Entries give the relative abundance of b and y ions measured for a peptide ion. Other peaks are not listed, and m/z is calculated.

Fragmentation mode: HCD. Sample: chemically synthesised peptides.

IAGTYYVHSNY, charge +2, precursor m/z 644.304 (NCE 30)
182.081 / 5 y(1)
185.128 / 100 b(2)
242.150 / 39 b(3)
343.198 / 11 b(4)
383.156 / 5 y(3)
520.215 / 89 y(4)
619.283 / 25 y(5)
782.347 / 38 y(6)
945.410 / 41 y(7)
1046.458 / 11 y(8)
1103.479 / 74 y(9)
1174.516 / 49 y(10)

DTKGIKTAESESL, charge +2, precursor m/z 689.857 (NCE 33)
132.102 / 32 y(1)
217.082 / 33 b(2)
219.134 / 100 y(2)
345.177 / 5 b(3)
348.177 / 3 y(3)
402.198 / 21 b(4)
408.235 / 2 b(8)²⁺
435.209 / 3 y(4)
472.756 / 6 b(9)²⁺
515.282 / 31 b(5)
516.272 / 15 b(10)²⁺
564.251 / 1 y(5)
580.793 / 15 b(11)²⁺
581.819 / 10 y(11)²⁺
624.309 / 16 b(12)²⁺
632.343 / 8 y(12)²⁺
643.377 / 7 b(6)
736.336 / 1 y(7)
744.425 / 4 b(7)
815.462 / 9 b(8)
864.431 / 10 y(8)
944.505 / 17 b(9)
977.515 / 2 y(9)
1031.537 / 11 b(10)
1034.536 / 13 y(10)
1160.579 / 15 b(11)
1162.631 / 2 y(11)
1247.611 / 3 b(12)

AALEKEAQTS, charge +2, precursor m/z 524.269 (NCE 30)
106.050 / 20 y(1)
143.081 / 69 b(2)
207.098 / 100 y(2)
256.166 / 45 b(3)
385.208 / 14 b(4)
421.224 / 18 b(8)²⁺
453.232 / 18 y(8)²⁺
471.748 / 15 b(9)²⁺
642.346 / 26 b(6)
663.331 / 28 y(6)
713.383 / 37 b(7)
792.373 / 63 y(7)
841.441 / 78 b(8)
905.457 / 45 y(8)

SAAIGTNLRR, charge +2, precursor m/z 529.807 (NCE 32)
159.076 / 63 b(2)
175.119 / 60 y(1)
230.114 / 100 b(3)
331.220 / 2 y(2)
343.198 / 7 b(4)
358.712 / 9 y(6)²⁺
415.254 / 26 y(7)²⁺
450.772 / 37 y(8)²⁺
486.291 / 19 y(9)²⁺
558.347 / 2 y(4)
659.395 / 9 y(5)
716.416 / 53 y(6)
829.500 / 13 y(7)
884.495 / 45 b(9)
900.537 / 10 y(8)

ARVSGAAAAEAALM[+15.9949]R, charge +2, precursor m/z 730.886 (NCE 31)
175.119 / 100 y(1)
228.146 / 48 b(2)
322.154 / 7 y(2)
327.214 / 7 b(3)
378.212 / 8 b(9)²⁺
442.733 / 31 b(10)²⁺
478.251 / 47 b(11)²⁺
506.276 / 9 y(4)
513.770 / 31 b(12)²⁺
570.312 / 10 b(13)²⁺
577.313 / 39 y(5)
613.342 / 12 b(7)
684.379 / 16 b(8)
706.355 / 14 y(6)
755.416 / 21 b(9)
777.392 / 19 y(7)
848.429 / 17 y(8)
884.458 / 83 b(10)
919.467 / 23 y(9)
955.496 / 15 b(11)
990.504 / 9 y(10)
1026.533 / 44 b(12)
1047.525 / 13 y(11)
1134.557 / 23 y(12)
1139.617 / 31 b(13)
1233.626 / 20 y(13)
1286.652 / 16 b(14)